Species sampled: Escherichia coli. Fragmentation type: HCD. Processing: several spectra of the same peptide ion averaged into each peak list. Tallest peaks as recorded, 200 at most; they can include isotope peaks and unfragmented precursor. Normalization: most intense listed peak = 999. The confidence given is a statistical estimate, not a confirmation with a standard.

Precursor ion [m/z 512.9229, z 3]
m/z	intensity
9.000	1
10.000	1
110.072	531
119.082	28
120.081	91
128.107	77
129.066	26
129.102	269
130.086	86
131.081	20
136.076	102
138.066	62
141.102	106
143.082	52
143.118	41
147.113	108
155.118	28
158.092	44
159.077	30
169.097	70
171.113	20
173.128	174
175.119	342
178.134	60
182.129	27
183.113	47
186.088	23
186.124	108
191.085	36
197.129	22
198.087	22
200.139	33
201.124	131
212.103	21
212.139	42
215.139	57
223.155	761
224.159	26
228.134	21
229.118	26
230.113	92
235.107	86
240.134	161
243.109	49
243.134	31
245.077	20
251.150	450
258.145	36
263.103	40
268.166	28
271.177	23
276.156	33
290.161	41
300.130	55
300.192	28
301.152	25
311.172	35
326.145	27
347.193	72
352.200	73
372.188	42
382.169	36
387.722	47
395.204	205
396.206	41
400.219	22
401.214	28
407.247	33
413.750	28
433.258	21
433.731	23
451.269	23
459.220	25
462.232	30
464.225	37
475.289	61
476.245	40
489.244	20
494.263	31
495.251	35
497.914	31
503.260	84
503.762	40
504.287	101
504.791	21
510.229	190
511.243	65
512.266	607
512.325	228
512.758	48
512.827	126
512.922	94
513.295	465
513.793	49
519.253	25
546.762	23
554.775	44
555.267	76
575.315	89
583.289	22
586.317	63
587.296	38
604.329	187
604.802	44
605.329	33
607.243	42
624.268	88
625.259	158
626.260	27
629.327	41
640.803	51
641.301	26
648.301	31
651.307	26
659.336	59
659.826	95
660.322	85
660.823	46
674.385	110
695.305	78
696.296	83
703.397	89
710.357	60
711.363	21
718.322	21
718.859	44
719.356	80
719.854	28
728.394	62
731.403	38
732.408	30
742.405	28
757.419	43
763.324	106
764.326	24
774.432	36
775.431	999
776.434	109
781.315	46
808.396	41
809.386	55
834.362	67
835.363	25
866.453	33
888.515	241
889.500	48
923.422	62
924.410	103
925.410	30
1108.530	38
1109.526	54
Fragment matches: y1 (147.11), y2 (276.16), y3 (347.19), y4 (475.29), y5 (604.33), y6 (703.40), y6^2 (352.20), y7 (774.43), y7^2 (387.72), y10^2 (583.29), y11^2 (640.80), b1 (129.07), b3 (372.19), b4 (519.25), b5 (648.30), b6 (763.32), b6^2 (382.17), b7 (834.36), y1-18 (129.10), y1-17 (130.09), y2-18 (258.15), y5-18 (586.32), y5-17 (587.30), y7-17 (757.42), b2-17 (240.13), b2-18^2 (120.08), parent^3 (512.92), y5+i (605.33), y11^2+i (641.30), b6+i (764.33), b7+i (835.36)
Leading candidate: (cam)-AKDFEDAVEKAEK
Est. probability: 0.65
Alternative assignments: AK(cam)DFEDAVEKAEK [0.25]; AKD(cam)FEDAVEKAEK [0.05]
Taxon: Escherichia coli